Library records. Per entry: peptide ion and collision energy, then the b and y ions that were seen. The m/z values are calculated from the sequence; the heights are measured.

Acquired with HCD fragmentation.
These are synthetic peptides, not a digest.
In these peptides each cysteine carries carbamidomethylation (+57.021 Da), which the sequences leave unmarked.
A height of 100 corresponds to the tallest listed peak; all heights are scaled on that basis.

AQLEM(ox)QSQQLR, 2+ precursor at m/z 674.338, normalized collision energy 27
175.119 23 y1
200.103 100 b2
288.203 18 y2
313.187 29 b3
380.209 1 y6++
416.262 22 y3
442.230 14 b4
453.727 14 y7++
518.248 9 y8++
544.320 18 y4
574.790 56 y9++
589.265 8 b5
631.352 37 y5
638.819 9 y10++
717.324 7 b6
759.411 34 y6
804.356 4 b7
906.446 49 y7
932.414 4 b8
1035.489 62 y8
1060.473 4 b9
1148.573 65 y9
1173.557 5 b10

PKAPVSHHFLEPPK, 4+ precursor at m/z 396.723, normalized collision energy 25
147.113 20 y1
171.113 16 y3++
197.626 3 b4++
226.155 14 b2
244.166 34 y2
297.192 12 b3
334.515 12 b9+++
341.218 100 y3
359.206 6 b7++
365.710 7 y6++
372.210 8 b10+++
397.549 16 y10+++
415.224 39 b11+++
427.735 43 b8++
429.900 8 y11+++
434.240 10 y7++
447.575 23 b12+++
453.579 16 y12+++
470.261 14 y4
496.277 10 y13+++
501.269 64 b9++
502.769 24 y8++
546.285 64 y9++
557.811 36 b10++
583.345 6 y5
622.333 27 b11++
644.346 7 y11++
670.859 5 b12++
717.404 4 b7
730.413 7 y6
867.472 12 y7

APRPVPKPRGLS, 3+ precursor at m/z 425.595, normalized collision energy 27
106.050 5 y1
169.097 1 b2
211.629 2 b4++
261.163 5 b5++
265.158 7 y5++
309.690 4 b6++
325.198 3 b3
329.206 1 y6++
373.737 4 b7++
377.732 15 y7++
422.251 1 b4
432.257 1 y4
475.793 1 y9++
500.314 1 b9++
521.319 87 b5
528.825 2 b10++
529.309 100 y5
553.843 1 y10++
585.367 10 b11++
602.370 9 y11++
618.372 1 b6
657.404 8 y6
746.467 4 b7
754.457 12 y7
950.578 1 y9